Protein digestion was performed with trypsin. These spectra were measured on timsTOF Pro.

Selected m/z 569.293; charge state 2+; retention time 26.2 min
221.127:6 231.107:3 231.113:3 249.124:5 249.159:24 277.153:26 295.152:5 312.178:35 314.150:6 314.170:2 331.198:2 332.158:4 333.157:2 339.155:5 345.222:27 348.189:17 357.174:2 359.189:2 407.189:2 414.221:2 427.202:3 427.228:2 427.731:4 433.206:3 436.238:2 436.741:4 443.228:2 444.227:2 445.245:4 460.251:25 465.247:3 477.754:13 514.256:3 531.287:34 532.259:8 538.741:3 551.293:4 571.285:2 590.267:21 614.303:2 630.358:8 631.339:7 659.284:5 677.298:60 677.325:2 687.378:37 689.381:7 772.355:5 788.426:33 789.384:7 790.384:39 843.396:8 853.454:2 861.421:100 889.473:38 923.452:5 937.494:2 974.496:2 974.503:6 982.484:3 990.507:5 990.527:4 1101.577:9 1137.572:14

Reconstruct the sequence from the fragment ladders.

The precursor sits at m/z 569.293 with charge 2+, so the neutral mass is 1136.571 Da.

y-ion series, C-terminus onward, starting at 19.018 (water plus a proton):
y2 312.178: +293.160 = possibly H + R (order not shown)
y3 427.202: +115.024 = D
y4 590.267: +163.065 = Y
y5 677.298: +87.031 = S
y6 790.384: +113.086 = L/I
y7 861.421: +71.037 = A
y8 974.503: +113.082 = L/I
Delta (MH+ - last y): 163.08 = Y

b fragments, read from the N-terminus, starting with one proton (1.007):
b2 277.153: +276.146 = possibly L/I + Y (order not shown)
b3 348.189: +71.036 = A

Reading, N- to C-terminus: YLALSYD(293.160 Da) (unresolved stretches are given as masses). L = Leu or Ile.

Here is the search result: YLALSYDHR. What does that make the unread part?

The gap of 293.160 is HR, calculated 293.160.
The peptide's calculated mass is 1136.561 Da.

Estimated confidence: 0.90
Fragment annotation:
* 249.159 = a2
* 277.153 = b2
* 295.152 = y2-NH3
* 312.178 = y2
* 339.155 = y5^2
* 348.189 = b3
* 427.202 = y3
* 590.267 = y4
* 659.284 = y5-H2O
* 677.298 = y5
* 790.384 = y6
* 861.421 = y7
* 974.503 = y8
* 1137.572 = prec